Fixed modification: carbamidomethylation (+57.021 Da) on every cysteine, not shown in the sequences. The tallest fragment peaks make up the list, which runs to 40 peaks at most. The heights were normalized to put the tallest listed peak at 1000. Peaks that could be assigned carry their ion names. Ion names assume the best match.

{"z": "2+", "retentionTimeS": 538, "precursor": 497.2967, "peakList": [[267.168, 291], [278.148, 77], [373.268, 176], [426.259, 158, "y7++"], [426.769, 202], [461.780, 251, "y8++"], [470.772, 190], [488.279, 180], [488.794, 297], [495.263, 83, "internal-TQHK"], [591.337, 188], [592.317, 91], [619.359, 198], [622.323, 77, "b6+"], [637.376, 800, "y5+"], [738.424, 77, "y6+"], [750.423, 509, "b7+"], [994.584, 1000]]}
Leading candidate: AALTQHKPK - 99%
Theoretical neutral mass: 992.5767 Da
Error: +2.1 ppm
Explained intensity: 40%
Protein's organism: Chlamydomonas reinhardtii
Measured neutral mass: 992.579 Da
Stretches of unproven order: Q5-H6, P8-K9

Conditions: The digest was prepared with trypsin. The measurements were made on Q Exactive.